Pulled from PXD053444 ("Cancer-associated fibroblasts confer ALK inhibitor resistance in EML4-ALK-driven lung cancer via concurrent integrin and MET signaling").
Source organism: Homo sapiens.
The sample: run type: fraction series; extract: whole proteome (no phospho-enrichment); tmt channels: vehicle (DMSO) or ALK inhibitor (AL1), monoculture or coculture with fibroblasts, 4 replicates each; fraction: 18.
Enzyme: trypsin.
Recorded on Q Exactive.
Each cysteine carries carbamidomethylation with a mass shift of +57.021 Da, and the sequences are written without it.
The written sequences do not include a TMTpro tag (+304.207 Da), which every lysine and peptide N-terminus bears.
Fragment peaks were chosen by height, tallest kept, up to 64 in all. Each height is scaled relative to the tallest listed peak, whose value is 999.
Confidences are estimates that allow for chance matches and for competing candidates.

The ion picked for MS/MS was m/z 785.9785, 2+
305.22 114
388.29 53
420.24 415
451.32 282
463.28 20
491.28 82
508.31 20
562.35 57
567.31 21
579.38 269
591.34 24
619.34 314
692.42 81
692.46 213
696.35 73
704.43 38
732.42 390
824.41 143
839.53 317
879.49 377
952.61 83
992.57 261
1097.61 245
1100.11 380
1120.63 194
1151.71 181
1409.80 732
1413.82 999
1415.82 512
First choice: DAQIFIQK
How sure: 50%
Could also be: DAQLFIQK (confidence 50%)
The sequence fits with Ile and with Leu.
Measured neutral mass: 1569.942 Da
Ions assigned for the leading candidate:
y1	451.32
y2	579.38
y3	692.46
y4	839.53
y5	952.61
y7	1151.71
b1	420.24
b2	491.28
b3	619.34
b4	732.42
b5	879.49
b6	992.57
b7	1120.63
y2-NH3	562.35
a2	463.28
a3	591.34
a4	704.43
whole tag	305.22